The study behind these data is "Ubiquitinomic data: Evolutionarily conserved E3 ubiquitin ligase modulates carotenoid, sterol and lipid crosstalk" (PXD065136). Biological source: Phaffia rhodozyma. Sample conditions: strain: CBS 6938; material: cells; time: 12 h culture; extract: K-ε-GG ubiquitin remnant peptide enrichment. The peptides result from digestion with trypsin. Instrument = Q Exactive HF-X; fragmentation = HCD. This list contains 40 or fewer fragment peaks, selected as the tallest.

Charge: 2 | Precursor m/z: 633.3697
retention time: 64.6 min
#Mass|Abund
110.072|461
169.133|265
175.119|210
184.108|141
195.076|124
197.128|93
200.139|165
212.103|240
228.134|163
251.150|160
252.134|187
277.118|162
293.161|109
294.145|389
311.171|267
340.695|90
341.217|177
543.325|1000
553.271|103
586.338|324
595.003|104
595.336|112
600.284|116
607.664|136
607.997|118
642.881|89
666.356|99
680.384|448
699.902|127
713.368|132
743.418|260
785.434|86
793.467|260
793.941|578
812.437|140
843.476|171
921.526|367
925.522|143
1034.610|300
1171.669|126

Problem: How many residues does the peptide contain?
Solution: A total of 11 residues.

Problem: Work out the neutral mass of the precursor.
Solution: 1264.725 Da, calculated as (m/z − 1.00728) × 2.

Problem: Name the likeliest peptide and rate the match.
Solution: NLLLVLHSSNR, probability 0.99

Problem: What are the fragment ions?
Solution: 110.072 [imm(H)], 175.119 [y1], 341.217 [b3], 200.139 [a2], 228.134 [b2], 925.522 [y8], 812.437 [y7], 713.368 [y6], 600.284 [y5]
Probable second peptide in the scan: NPVTSNLHLQIHPSAIR (3+, m/z 633.02): 212.103 [b2], 311.171 [b3], 543.325 [y5], 680.384 [y6], 793.467 [y7], 921.526 [y8], 1034.610 [y9], 1171.669 [y10]